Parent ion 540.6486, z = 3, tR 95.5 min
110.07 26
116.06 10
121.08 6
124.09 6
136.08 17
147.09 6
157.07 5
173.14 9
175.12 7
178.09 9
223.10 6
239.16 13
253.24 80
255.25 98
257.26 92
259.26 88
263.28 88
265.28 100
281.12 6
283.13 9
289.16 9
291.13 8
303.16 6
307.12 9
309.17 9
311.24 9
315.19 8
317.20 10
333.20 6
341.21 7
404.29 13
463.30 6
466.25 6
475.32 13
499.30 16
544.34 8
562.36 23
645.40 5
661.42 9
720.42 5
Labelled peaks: y(1) +R = 175.12, b(1) +[TMTpro]-V = 404.29, b(2) +A = 475.32, b(3) +S = 562.36, b(4) +V = 661.42, y(5)-H2O = 499.30, b(3)-H2O = 544.34
Match: [TMTpro]-VASVQSLGGTGALR
Confidence: probable
Also possible: n/a
Formula: C63[13C]7H123N19[15N]2O22
Calculated monoisotopic mass: 1618.9327 Da
Cleavages seen: 5 of 13
Species: Cricetulus griseus
Precursor neutral mass: 1618.924 Da

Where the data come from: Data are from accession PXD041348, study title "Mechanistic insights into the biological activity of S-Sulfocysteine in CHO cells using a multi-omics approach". The sample comes from Cricetulus griseus. The peptides come from proteins digested with trypsin. MS instrument: timsTOF Pro.